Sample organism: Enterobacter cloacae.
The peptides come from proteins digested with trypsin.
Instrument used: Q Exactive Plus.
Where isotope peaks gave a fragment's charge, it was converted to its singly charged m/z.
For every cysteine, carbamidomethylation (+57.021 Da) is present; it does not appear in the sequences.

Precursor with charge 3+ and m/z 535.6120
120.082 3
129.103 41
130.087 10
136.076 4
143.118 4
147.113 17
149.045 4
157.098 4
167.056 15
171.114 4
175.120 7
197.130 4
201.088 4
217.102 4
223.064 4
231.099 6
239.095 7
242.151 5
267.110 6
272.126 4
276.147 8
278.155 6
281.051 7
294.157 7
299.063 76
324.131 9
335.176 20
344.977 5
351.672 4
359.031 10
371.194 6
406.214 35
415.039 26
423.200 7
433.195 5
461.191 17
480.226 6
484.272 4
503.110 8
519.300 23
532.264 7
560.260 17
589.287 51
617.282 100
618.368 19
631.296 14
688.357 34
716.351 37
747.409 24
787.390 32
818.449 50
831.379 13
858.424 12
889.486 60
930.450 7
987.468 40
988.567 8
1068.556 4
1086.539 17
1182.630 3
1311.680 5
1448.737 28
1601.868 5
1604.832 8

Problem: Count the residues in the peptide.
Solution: Residues: 16.

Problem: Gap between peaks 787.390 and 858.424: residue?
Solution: A difference of 71.034 is observed; it matches alanine (A), residue mass 71.037.

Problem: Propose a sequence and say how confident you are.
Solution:
  GVHEGHVAAEVIAGMK 99%

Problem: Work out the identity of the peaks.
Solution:
ion	m/z
a2	129.103
y1-NH3	130.087
int(VA-CO)	143.118
y1	147.113
b2	157.098
int(VA)	171.114
int(AE)	201.088
int(VAA)	242.151
int(HE)	267.110
int(AAE)	272.126
b3-H2O	276.147
y2	278.155
b3	294.157
int(HEG)	324.131
y3	335.176
int(VAAE)	371.194
y4	406.214
b4	423.200
int(HEGH)	461.191
b5	480.226
y5	519.300
a6	589.287
b6	617.282
y6	618.368
a7	688.357
b7	716.351
y7	747.409
b8	787.390
y8	818.449
b9	858.424
y9	889.486
b10	987.468
b11	1086.539
y12	1182.630
y13	1311.680
y14	1448.737
precursor	1604.832

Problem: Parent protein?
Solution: Dihydrolipoyl dehydrogenase (lpdA, A0A7H8UKG2), residues 324 to 339; it is shared, with other genes numbering 2.